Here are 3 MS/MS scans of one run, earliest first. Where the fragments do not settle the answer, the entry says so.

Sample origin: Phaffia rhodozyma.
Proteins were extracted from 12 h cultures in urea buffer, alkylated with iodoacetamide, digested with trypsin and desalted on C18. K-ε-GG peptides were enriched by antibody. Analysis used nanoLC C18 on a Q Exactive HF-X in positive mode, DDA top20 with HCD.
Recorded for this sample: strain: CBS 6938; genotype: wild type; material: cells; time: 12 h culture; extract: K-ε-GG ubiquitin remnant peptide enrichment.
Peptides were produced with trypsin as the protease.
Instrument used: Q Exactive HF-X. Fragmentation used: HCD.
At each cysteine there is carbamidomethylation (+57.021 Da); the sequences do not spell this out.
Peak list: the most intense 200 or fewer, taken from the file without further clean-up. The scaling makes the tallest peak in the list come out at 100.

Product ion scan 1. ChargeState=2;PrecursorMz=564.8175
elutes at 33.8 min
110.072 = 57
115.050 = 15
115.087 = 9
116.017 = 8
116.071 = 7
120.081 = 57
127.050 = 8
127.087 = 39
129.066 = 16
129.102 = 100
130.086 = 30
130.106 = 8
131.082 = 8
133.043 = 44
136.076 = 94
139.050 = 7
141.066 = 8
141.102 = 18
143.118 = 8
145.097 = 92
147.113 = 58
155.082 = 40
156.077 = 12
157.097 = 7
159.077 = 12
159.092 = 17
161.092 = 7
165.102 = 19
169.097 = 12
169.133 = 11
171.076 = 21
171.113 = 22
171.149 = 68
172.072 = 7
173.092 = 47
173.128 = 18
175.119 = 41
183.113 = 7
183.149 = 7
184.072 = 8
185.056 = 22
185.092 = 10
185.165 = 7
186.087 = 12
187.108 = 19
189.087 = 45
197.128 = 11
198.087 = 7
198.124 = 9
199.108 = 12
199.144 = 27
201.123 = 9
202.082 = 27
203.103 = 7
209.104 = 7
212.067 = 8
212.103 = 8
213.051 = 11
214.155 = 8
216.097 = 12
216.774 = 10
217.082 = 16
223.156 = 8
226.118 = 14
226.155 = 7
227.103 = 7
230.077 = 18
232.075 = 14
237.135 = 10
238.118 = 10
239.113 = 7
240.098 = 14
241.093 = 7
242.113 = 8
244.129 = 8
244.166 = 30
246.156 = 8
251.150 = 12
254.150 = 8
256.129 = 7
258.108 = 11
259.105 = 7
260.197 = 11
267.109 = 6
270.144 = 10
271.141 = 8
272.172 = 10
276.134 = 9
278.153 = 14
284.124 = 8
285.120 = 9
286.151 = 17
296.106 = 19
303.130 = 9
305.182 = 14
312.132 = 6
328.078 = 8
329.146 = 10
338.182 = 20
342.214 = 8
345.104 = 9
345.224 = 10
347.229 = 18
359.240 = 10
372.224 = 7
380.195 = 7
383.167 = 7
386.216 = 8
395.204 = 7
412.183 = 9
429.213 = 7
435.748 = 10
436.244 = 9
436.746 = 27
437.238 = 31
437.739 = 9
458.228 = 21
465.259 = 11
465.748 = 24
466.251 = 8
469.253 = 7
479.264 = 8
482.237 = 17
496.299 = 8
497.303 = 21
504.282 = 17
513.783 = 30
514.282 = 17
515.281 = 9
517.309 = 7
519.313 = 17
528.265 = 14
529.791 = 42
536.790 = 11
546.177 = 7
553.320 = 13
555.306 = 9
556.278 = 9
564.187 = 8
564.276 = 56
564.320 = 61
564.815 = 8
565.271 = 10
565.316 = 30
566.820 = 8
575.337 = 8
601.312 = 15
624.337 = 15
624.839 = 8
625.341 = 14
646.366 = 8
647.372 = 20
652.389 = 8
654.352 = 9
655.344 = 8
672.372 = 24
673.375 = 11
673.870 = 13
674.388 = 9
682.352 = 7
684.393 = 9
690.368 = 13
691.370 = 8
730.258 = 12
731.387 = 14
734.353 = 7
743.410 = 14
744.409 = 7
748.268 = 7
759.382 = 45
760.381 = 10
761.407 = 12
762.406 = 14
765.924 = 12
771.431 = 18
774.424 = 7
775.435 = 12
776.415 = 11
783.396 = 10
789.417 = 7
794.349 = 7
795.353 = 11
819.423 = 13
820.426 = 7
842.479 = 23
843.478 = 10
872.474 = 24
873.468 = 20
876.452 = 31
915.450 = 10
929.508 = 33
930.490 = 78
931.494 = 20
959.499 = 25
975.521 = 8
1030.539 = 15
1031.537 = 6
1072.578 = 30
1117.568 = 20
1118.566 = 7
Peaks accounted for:
- y1-H2O, 129.102
- y9, 930.490
- a2, 171.149
- y1, 147.113
- y7-NH3, 759.382
- y8^2, 437.238
- y1-NH3, 130.086
- b2, 199.144
- y9^2, 465.748
- y9 M+1, 931.494
- y6, 647.372
- y5, 519.313
- y3, 305.182
- y7, 776.415
- y7-NH3 M+1, 760.381
- y2-NH3, 201.123
- y8^2 M+1, 437.739
- y9^2 M+1, 466.251
- parent^2, 564.815
- y1-H2O M+1, 130.106
- y7-NH3^2, 380.195
Suggested sequence: VVGPEQTISAK (0.95)
Modifications: none
Calculated monoisotopic mass: 1127.6186 Da
Taxon: Phaffia rhodozyma
Order taken from the database: T7-I8, S9-A10

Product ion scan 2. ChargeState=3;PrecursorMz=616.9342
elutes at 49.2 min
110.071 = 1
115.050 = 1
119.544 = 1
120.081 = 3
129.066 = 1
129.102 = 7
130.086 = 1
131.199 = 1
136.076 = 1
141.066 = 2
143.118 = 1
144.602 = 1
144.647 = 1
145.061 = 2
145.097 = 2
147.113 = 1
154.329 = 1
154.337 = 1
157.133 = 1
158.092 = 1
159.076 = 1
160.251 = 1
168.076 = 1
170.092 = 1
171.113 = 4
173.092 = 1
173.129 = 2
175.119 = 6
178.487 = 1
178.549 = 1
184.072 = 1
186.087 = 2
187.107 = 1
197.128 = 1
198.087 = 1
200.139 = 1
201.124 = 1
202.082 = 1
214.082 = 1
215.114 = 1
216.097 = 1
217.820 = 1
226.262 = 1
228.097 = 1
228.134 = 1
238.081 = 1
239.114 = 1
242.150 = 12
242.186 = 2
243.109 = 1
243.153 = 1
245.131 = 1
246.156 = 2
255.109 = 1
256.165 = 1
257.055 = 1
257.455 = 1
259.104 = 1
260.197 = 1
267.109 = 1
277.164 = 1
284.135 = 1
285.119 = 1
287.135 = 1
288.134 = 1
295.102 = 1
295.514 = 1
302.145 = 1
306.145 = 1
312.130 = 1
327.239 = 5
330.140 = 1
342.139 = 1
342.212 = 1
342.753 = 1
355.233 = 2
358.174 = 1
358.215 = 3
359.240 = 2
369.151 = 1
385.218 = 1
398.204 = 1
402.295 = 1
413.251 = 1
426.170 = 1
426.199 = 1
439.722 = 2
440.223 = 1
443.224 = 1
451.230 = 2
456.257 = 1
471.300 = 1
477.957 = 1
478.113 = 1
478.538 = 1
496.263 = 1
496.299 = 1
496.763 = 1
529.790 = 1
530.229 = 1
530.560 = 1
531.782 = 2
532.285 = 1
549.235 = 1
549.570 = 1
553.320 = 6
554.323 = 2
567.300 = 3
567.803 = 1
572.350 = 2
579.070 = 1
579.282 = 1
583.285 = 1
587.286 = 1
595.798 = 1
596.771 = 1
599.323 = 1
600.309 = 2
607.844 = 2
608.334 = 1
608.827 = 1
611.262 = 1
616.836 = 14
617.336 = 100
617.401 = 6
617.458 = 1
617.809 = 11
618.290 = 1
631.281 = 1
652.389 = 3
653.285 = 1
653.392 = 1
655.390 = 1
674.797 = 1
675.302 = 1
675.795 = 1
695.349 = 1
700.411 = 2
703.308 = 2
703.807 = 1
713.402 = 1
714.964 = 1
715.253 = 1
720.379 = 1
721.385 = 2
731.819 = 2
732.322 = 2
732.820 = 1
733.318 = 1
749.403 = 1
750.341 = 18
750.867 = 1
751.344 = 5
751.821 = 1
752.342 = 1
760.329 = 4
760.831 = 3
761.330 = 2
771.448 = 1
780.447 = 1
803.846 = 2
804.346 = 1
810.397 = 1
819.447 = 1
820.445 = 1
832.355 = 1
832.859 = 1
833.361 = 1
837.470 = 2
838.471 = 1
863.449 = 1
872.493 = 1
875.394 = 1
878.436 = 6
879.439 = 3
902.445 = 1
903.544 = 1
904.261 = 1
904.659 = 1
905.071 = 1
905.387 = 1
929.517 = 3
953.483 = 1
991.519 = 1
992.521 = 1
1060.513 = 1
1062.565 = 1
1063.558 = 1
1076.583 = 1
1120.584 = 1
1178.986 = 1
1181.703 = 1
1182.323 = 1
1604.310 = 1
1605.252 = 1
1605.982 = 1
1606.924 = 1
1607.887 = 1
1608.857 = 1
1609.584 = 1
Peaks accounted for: none
Suggested sequence: not identified
A peptide near this m/z would explain some peaks: TGFGTAQGQLVR [z=2] - b2 159.076, y1 175.119, b3 306.145, y5 572.350, y6 700.411, y7 771.448, y8 872.493, y9 929.517, y10 1076.583

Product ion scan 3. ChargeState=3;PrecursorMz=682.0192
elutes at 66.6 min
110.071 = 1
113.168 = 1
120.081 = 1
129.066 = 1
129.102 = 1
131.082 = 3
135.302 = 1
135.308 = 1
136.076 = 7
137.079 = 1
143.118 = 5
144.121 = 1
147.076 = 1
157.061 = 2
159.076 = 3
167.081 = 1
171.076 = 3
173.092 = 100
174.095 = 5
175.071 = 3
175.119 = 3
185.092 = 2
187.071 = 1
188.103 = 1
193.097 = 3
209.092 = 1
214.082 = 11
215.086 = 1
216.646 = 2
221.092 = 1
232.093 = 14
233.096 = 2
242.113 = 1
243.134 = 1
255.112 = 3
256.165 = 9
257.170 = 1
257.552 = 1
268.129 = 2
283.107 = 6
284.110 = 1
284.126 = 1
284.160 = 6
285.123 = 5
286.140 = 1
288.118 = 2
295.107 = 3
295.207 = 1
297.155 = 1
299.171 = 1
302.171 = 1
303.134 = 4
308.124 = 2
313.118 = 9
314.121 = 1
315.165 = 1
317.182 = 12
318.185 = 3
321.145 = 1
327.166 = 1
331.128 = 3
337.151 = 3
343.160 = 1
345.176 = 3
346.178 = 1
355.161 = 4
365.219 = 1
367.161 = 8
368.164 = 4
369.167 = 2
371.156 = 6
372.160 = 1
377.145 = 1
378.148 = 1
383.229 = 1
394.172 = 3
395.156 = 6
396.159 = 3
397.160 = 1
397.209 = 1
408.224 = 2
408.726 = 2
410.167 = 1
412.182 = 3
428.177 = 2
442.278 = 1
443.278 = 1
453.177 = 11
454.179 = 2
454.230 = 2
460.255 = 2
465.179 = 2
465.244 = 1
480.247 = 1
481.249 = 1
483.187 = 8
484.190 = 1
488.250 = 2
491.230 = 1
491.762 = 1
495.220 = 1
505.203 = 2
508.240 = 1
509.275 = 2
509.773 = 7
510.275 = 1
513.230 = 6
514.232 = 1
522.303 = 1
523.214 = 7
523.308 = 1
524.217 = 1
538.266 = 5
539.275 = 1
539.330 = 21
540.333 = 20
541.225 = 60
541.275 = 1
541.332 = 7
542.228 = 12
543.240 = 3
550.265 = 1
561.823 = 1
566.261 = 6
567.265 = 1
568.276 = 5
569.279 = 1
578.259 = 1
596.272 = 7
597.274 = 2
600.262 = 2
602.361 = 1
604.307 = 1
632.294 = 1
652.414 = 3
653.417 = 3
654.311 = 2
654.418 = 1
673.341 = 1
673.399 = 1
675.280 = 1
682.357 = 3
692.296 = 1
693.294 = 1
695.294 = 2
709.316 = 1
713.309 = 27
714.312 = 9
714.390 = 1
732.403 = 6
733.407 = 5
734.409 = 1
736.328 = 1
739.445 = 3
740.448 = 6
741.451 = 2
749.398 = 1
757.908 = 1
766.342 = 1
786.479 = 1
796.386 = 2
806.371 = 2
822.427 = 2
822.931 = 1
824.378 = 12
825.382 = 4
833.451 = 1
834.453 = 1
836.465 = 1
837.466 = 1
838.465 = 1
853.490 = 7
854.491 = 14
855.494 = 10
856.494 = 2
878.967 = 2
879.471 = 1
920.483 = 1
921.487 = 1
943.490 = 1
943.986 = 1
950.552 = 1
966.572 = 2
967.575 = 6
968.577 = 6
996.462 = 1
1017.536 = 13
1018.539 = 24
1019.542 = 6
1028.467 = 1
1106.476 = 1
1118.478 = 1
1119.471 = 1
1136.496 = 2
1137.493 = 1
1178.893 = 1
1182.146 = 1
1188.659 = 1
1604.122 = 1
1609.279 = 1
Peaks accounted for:
- imm(Y), 136.076
- b2, 159.076
- y1^2, 131.082
- b3, 288.118
- y14^2, 822.427
- y15^2, 878.967
- y15^2 M+1, 879.471
- y6, 673.399
- y10^2, 561.823
- y16^2, 943.490
- y14^2 M+1, 822.931
- y13-NH3^2, 749.398
- y5, 602.361
- imm(Y) M+1, 137.079
- y2-NH3, 315.165
- y16^2 M+1, 943.986
- y7, 786.479
- imm(H), 110.071
- y13^2, 757.908
Suggested sequence: SAELEQTYHQALAAAKAK[+114.0429] (0.20); else SAELEQTYHQALAAAK[+114.0429]AK (0.05); else something else (0.75)
Positional isomers that this scan does not fully resolve.
Further peaks fit a co-eluting peptide: SSGYINSLPPAVR [z=2] - b2 175.071, y1 175.119, b3 232.093, b4 395.156, y4 442.278, b5 508.240, y5 539.330, y6 652.414, b7 709.316, y7 739.445, y8 853.490, y9 966.572